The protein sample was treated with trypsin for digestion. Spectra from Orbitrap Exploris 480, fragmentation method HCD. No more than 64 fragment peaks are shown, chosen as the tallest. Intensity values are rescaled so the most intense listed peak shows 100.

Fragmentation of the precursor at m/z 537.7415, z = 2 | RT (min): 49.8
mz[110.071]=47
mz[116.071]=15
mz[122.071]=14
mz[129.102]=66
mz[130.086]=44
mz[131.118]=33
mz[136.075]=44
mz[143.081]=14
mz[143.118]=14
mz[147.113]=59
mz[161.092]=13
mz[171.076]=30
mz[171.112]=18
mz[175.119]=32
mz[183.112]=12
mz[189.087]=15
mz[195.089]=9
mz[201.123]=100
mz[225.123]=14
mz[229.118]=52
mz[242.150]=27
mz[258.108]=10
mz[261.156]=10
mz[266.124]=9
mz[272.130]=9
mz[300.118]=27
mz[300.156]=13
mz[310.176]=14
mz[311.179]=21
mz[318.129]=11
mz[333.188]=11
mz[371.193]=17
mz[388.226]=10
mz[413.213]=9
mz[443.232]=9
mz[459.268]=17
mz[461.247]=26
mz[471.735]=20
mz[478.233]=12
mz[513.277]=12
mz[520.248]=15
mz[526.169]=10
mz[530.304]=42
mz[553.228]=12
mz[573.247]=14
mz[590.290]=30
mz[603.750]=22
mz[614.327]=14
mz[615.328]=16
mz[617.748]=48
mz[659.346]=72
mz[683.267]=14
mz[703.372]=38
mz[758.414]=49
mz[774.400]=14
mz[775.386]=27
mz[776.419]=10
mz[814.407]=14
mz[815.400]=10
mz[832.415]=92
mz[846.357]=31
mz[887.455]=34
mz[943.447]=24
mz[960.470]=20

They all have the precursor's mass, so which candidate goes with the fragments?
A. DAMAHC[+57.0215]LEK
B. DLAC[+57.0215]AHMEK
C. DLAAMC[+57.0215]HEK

The answer is C. b and y ions with a match: 1 for A, 4 for B and 7 for C.

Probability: 99%
Assignments: 110.071 (Imm-H); 129.102 (y1-H2O); 130.086 (y1-NH3); 147.113 (y1); 201.123 (a2); 229.118 (b2); 300.156 (b3); 371.193 (b4); 413.213 (y3); 573.247 (y4); 846.357 (y7)